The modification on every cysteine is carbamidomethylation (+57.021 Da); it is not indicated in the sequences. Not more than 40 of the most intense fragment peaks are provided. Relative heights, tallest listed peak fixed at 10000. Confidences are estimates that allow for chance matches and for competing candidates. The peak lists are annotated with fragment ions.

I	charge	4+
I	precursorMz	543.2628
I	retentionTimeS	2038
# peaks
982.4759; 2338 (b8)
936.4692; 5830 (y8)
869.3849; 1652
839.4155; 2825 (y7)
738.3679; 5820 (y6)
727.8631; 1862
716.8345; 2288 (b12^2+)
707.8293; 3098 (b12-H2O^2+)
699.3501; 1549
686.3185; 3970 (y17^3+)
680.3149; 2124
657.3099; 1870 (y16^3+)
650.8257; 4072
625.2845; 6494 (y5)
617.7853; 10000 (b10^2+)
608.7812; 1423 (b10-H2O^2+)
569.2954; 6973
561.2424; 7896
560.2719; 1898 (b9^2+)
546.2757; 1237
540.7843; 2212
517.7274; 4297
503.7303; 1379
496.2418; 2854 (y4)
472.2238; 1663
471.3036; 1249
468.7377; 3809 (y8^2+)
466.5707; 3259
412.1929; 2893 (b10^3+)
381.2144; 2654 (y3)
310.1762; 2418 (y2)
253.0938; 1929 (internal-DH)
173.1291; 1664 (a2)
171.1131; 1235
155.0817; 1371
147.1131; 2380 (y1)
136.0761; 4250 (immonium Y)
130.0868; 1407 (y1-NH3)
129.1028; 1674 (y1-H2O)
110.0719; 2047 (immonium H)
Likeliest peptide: ISHRFPEDHDPTIEDAYK, 99%
Modified residues: none
Molecular formula: C96H140N26O32
Precursor mass error: +4.3 ppm
Bond coverage: 12 of 17
From protein: GTP-binding protein Rit1 (RIT1, Q92963)
Neutral mass: 2169.022 Da
Residues the ladder does not order: H3-D8

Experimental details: The sample was taken from Homo sapiens. Fragmentation = HCD.